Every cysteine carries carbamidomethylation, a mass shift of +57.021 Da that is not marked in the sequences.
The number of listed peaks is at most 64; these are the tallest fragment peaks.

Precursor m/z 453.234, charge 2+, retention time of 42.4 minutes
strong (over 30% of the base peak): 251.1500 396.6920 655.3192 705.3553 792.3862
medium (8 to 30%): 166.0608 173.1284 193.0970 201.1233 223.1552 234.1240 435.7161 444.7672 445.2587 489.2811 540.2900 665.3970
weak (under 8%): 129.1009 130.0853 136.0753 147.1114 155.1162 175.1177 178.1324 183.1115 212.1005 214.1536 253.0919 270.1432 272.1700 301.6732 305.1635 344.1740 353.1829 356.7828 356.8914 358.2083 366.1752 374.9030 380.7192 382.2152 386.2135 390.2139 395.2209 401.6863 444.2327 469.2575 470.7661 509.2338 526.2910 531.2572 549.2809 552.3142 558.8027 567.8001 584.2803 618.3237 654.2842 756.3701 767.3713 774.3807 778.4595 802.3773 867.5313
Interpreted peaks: 175.1177 y1, 469.2575 y3, 540.2900 y4, 655.3192 y5, 792.3862 y6, 396.6920 y6(2+), 251.1500 b2, 366.1752 b3, 584.2803 b5, 305.1635 y2-NH3, 223.1552 a2, 444.2327 parent-H2O(2+), 253.0919 int(HD)
Interpretation: LHDAFFR
Confidence: 99%
Other candidates: n/a
Modifications: none; Molecular formula: C43H60N12O10; Bonds covered: 6 of 6; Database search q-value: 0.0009; Neutral mass: 904.453 Da
Probable second peptide in the scan: LSSEVGWK/2 at m/z 453.24, with 147.1114 y1, 201.1233 b2, 390.2139 y3, 489.2811 y4, 618.3237 y5, 705.3553 y6

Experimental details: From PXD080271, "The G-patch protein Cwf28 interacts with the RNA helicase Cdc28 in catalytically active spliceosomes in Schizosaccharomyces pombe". Origin (species): Schizosaccharomyces pombe. Recorded for this sample: strain: h- cwf28-TAP::KanMX4; genotype: Cwf28 C-terminally TAP-tagged; material: tandem affinity purification eluate from cells; treatment: bait: Cwf28-TAP; medium: YE + 5S, 32 °C; extract: tandem affinity purification, tryptic digest. Digestion of the proteins employed trypsin. Acquisition: HCD on LTQ Orbitrap Elite.